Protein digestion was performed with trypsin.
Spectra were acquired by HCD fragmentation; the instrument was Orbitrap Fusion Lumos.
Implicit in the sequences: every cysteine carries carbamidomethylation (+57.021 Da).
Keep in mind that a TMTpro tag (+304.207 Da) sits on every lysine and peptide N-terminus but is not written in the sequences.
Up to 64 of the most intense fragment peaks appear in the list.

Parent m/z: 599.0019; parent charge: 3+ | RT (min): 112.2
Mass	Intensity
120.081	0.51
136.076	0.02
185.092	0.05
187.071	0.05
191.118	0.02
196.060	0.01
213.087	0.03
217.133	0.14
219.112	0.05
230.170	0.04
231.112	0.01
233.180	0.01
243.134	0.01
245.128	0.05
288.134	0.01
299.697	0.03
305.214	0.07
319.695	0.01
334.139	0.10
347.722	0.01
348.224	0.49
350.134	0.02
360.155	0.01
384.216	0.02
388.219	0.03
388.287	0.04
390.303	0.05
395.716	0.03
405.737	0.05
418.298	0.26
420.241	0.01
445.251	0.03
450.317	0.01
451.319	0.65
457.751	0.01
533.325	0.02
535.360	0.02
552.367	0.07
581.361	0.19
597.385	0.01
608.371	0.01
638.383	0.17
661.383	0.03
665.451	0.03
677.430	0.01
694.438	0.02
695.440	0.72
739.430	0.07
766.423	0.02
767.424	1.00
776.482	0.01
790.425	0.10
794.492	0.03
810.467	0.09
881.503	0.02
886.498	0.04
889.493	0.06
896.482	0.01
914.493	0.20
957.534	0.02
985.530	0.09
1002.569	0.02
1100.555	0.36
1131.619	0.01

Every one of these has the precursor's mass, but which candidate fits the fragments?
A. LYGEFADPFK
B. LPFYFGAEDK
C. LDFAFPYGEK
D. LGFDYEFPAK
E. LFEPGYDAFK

(A)
For the b and y ions, the match counts are 14 for A, 3 for B, 3 for C, 2 for D and 3 for E.

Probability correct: 0.99
Marked peaks: 120.081 = immonium F, 136.076 = immonium Y, 185.092 = int(DP-CO), 187.071 = int(GE), 191.118 = int(FA-CO), 213.087 = int(DP), 217.133 = int(PF-CO), 219.112 = int(FA), 245.128 = int(PF), 299.697 = y2++, 305.214 = whole tag, 334.139 = int(GEF), 348.224 = y3++, 350.134 = int(YGE), 360.155 = int(DPF), 390.303 = a1, 405.737 = y4++, 418.298 = b1, 451.319 = y1, 581.361 = b2, 638.383 = b3, 677.430 = y3-H2O, 695.440 = y3, 739.430 = a4, 767.424 = b4, 810.467 = y4, 881.503 = y5, 886.498 = a5, 896.482 = b5-H2O, 914.493 = b5, 957.534 = a6, 985.530 = b6, 1100.555 = b7